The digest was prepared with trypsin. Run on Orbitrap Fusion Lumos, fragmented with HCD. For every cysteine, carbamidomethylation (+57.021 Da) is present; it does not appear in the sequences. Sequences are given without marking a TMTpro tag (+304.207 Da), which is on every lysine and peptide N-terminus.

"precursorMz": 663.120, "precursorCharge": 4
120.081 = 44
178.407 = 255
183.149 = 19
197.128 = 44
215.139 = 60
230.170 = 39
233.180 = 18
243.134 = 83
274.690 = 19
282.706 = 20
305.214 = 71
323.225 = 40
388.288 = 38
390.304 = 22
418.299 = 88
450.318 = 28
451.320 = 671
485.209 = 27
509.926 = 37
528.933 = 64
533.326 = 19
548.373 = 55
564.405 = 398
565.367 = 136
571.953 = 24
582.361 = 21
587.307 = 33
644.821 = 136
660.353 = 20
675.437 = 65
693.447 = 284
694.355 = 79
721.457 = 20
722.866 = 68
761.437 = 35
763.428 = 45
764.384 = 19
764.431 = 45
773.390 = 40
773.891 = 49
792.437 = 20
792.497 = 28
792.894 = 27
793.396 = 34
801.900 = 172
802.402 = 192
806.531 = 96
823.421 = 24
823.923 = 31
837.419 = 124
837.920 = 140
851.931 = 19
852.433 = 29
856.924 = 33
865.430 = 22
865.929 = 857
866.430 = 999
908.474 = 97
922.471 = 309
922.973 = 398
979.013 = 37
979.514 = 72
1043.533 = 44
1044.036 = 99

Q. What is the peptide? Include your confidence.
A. PEELREDDVGTGAGLLEIK
Probability correct: 99%
Could also be: -

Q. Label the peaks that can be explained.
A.
215.139,internal-EL-CO
243.134,internal-EL
282.706,y2^2
305.214,whole tag
451.320,y1
564.405,y2
587.307,b7^2
644.821,b8^2
660.353,b3
675.437,y3-H2O
693.447,y3
694.355,b9^2
722.866,b10^2
764.384,b11-H2O^2
773.390,b11^2
773.891,b11^2 isotope
792.894,b12-H2O^2
793.396,b12-H2O^2 isotope
801.900,b12^2
802.402,b12^2 isotope
806.531,y4
837.419,b13^2
837.920,b13^2 isotope
856.924,b14-H2O^2
865.929,b14^2
866.430,b14^2 isotope
922.471,b15^2
922.973,b15^2 isotope
979.013,b16^2
979.514,b16^2 isotope
1043.533,b17^2
1044.036,b17^2 isotope

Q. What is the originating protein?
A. T-complex protein 1 subunit gamma (CCT3, P49368), residues 335 to 353.